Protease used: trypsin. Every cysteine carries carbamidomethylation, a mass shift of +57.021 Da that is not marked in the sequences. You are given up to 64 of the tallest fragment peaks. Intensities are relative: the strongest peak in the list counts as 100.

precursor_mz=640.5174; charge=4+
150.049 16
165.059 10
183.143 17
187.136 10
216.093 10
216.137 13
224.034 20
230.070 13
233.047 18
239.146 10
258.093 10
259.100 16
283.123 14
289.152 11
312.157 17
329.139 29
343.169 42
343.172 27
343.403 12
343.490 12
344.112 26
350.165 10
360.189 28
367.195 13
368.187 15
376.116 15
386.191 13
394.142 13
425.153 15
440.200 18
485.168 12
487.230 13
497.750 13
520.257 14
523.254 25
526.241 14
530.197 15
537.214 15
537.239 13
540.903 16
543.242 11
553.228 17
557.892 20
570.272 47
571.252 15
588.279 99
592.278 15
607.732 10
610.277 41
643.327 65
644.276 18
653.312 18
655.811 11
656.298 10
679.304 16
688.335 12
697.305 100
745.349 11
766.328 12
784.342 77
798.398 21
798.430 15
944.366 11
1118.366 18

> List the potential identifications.
KQETTPINDNVSQCCSSSYANR
Chance of being right: 99%

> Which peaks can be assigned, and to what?
int. SQ at 216.093; int. ND at 230.070; b2-H2O at 239.146; y2 at 289.152; int. DNV at 329.139; b6²⁺ at 343.172; int. NDN at 344.112; y3 at 360.189; b3-H2O at 368.187; int. SQC at 376.116; b3 at 386.191; int. SSSY at 425.153; int. PIND at 440.200; b4 at 487.230; y4 at 523.254; b5-H2O at 570.272; b5-NH3 at 571.252; b5 at 588.279; y5-H2O at 592.278; y10-H2O²⁺ at 607.732; y5 at 610.277; int. PINDNV at 653.312; b12-NH3²⁺ at 655.811; y6-H2O at 679.304; y6 at 697.305; y7-H2O at 766.328; y7 at 784.342; b7 at 798.430; y8 at 944.366

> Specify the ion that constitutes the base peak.
For m/z 697.305, the assignment is y6: the last 6 residues (SSYANR), charge 1+.